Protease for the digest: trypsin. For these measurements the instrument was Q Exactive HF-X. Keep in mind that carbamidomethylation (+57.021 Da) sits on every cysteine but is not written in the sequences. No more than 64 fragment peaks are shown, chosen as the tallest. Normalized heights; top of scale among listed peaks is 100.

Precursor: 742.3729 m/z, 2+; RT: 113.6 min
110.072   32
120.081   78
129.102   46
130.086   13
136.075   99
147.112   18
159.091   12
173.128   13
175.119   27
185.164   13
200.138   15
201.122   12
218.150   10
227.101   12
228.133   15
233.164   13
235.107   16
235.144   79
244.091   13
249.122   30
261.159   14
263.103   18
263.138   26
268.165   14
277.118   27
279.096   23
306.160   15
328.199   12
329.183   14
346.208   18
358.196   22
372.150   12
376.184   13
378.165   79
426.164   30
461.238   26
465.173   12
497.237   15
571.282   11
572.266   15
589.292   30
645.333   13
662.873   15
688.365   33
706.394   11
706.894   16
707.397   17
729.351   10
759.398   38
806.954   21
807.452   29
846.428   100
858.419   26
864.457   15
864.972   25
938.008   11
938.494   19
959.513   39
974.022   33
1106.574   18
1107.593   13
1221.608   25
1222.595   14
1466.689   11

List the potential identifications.
* VYDFLSAVQDQAK	0.99

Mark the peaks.
120.081: F immonium, 129.102: y1-H2O, 130.086: y1-NH3, 136.075: Y immonium, 147.112: y1, 200.138: y2-H2O, 201.122: y2-NH3, 218.150: y2, 228.133: VQ internal, 233.164: FL-CO internal, 235.107: DF-CO internal, 235.144: a2, 244.091: QD internal, 261.159: FL internal, 263.103: DF internal, 263.138: b2, 279.096: YD internal, 328.199: y3-H2O, 329.183: y3-NH3, 346.208: y3, 372.150: QDQ internal, 376.184: DFL internal, 378.165: b3, 426.164: YDF internal, 461.238: y4, 571.282: y5-H2O, 572.266: y5-NH3, 589.292: y5, 688.365: y6, 759.398: y7, 846.428: y8, 959.513: y9, 1106.574: y10, 1221.608: y11

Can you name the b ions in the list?
b2 and b3.

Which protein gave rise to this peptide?
alpha-mannosidase (DPMN_035724, A0A9D4M9P2, Dreissena polymorpha), residues 586 to 598.

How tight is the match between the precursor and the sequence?
theoretical_mz=742.3750; error=-2.8 ppm.